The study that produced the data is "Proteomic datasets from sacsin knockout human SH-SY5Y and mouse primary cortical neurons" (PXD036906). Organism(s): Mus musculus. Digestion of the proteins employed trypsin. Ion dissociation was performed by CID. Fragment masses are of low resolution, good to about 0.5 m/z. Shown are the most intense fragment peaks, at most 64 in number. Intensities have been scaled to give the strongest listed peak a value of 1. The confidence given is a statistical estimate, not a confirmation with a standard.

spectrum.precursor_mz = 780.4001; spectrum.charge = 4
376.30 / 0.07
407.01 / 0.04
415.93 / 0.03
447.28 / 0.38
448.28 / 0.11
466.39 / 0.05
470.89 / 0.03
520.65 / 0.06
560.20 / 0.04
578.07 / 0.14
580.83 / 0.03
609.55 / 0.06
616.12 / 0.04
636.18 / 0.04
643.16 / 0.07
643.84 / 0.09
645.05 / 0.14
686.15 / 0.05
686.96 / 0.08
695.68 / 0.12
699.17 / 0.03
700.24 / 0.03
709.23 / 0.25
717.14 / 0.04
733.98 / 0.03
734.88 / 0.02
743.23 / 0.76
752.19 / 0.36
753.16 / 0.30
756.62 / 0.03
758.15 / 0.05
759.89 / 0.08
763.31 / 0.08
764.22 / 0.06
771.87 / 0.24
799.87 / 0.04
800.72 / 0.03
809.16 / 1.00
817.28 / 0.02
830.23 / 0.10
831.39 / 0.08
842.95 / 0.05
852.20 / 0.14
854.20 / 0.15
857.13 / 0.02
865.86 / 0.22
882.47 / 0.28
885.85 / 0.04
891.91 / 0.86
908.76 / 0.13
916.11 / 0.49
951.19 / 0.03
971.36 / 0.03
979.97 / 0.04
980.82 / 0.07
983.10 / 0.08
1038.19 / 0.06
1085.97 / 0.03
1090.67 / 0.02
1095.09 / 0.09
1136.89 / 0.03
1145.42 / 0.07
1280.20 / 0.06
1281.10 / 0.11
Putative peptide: [TMT6plex]-DGDVTITNDGATILSMMDVDHQIAK[TMT6plex]
Probability: 99%
Runners-up: n/a
Backbone bonds with an ion: 11 of 24; Protein match: T-complex protein 1 subunit epsilon (Cct5, P80316); Species: Mus musculus; Measured neutral mass: 3117.571 Da
Peak annotations:
376.30: y1
447.28: y2
448.28: y2 isotope
578.07: y8^2
643.84: y9^2
645.05: b11^2
695.68: b12^2
709.23: y10^2
743.23: b13-H2O^2
752.19: b13^2
809.16: y12^2
830.23: b6
852.20: b15^2
865.86: y13^2
908.76: b16-H2O^2
916.11: y14^2
979.97: y16^2
983.10: b17^2
1280.20: b22^2